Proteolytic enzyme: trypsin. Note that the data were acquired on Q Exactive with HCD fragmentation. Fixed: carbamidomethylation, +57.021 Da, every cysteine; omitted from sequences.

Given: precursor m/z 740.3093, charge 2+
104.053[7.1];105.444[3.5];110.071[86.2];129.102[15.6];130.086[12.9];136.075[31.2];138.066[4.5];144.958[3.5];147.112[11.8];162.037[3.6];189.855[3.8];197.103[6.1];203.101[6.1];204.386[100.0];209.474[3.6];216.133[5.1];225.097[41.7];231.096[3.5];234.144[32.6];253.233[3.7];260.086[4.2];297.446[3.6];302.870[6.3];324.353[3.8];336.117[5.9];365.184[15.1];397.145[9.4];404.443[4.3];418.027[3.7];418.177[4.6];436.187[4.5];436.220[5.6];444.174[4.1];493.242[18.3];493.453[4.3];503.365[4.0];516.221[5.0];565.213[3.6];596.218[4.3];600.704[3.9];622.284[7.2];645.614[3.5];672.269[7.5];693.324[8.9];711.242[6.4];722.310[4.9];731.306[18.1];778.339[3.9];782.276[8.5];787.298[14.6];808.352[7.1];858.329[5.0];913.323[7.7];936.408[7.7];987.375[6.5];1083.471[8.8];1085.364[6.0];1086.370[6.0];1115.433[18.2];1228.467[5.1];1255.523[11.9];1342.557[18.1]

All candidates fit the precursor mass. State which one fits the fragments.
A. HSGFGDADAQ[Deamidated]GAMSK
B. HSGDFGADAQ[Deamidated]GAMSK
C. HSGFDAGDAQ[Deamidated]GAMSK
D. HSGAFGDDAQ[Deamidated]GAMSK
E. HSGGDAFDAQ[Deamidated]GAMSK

B fits best. Matched b and y fragment ions: 16 for A, 19 for B, 17 for C, 16 for D and 16 for E.

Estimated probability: 0.99
Assignments: 104.053 (immonium M) | 110.071 (immonium H) | 129.102 (y1-H2O+) | 130.086 (y1-NH3+) | 147.112 (y1+) | 197.103 (a2+) | 216.133 (y2-H2O+) | 225.097 (b2+) | 234.144 (y2+) | 260.086 (int. SGD) | 365.184 (y3+) | 397.145 (b4+) | 436.220 (y4+) | 493.242 (y5+) | 622.284 (y6+) | 672.269 (b7+) | 693.324 (y7+) | 731.306 (prec-H2O++) | 787.298 (b8+) | 808.352 (y8+) | 858.329 (b9+) | 936.408 (y10+) | 987.375 (b10+) | 1083.471 (y11+) | 1115.433 (b12+) | 1228.467 (b13-H2O+) | 1255.523 (y13+) | 1342.557 (y14+)